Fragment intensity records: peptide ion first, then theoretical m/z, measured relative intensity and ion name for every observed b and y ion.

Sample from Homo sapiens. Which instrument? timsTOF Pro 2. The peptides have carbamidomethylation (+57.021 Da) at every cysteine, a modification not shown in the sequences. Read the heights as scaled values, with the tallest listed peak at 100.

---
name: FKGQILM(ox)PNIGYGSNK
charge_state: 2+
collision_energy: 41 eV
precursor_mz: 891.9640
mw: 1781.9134
moz: [276.1707, 568.2725, 574.3348, 625.2940, 834.4542, 931.5070, 949.4738]
I: [100.0, 14.3, 57.7, 39.0, 90.1, 42.8, 70.3]
label: ["b2", "y5", "b5", "y6", "b7", "b8", "y9"]

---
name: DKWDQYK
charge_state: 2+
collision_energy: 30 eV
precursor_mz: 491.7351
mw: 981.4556
moz: [244.1292, 310.1761, 430.2085, 438.2347, 545.2354, 553.2617, 673.2940, 739.3409, 836.3574, 867.4359]
I: [64.4, 15.8, 21.6, 47.4, 22.7, 39.1, 24.4, 100.0, 33.6, 26.7]
label: ["b2", "y2", "b3", "y3", "b4", "y4", "b5", "y5", "b6", "y6"]

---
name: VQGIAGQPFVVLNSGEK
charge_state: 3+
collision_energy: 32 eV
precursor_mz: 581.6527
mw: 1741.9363
moz: [228.1343, 333.1768, 398.2398, 420.2089, 469.2769, 526.2984, 534.2518, 545.3006, 609.3299, 637.8406, 647.3359, 654.3569, 746.4043, 751.4097, 822.4412, 845.4727, 898.4781, 992.5411, 1089.5939, 1096.6150, 1274.6740]
I: [20.7, 35.3, 57.1, 34.2, 39.4, 47.3, 48.4, 38.6, 29.6, 82.6, 85.3, 100.0, 84.8, 35.9, 37.5, 38.3, 23.6, 19.8, 10.9, 16.8, 21.5]
label: ["b2", "y3", "b4", "y4", "b5", "b6", "y5", "y10++", "y11++", "y12++", "y6", "b7", "y7", "b8", "y16++", "y8", "b9", "y9", "y10", "b11", "y12"]

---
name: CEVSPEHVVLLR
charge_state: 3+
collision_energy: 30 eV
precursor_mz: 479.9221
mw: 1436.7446
moz: [288.2030, 290.0805, 368.7451, 389.1489, 401.2871, 420.1713, 481.7927, 500.3555, 525.3087, 599.4239, 736.4828, 865.5254, 962.5782, 1049.6102]
I: [37.6, 38.4, 72.5, 51.6, 41.1, 100.0, 86.0, 45.7, 79.1, 74.0, 20.5, 29.8, 60.4, 41.5]
label: ["y2", "b2", "y6++", "b3", "y3", "b7++", "y8++", "y4", "y9++", "y5", "y6", "y7", "y8", "y9"]

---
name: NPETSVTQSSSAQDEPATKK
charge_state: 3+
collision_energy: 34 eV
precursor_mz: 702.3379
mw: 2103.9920
moz: [212.1030, 442.1932, 494.2589, 544.3453, 673.3879, 739.3601, 788.4149, 788.8943, 882.9341, 916.4734, 944.4319, 987.5106]
I: [100.0, 61.3, 54.1, 62.1, 37.1, 50.8, 45.2, 77.0, 35.5, 62.5, 36.7, 54.4]
label: ["b2", "b4", "y9++", "y5", "y6", "y14++", "y7", "y15++", "y17++", "y8", "b9", "y9"]

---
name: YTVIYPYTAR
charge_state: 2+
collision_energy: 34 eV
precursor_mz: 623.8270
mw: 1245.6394
moz: [265.1183, 364.1867, 477.2708, 510.2671, 607.3198, 640.3341, 737.3868, 770.3832, 883.4672, 982.5356, 1001.4979, 1083.5834]
I: [98.8, 60.7, 33.3, 100.0, 93.5, 77.4, 43.5, 73.8, 67.9, 45.8, 22.0, 61.9]
label: ["b2", "b3", "b4", "y4", "y5", "b5", "b6", "y6", "y7", "y8", "b8", "y9"]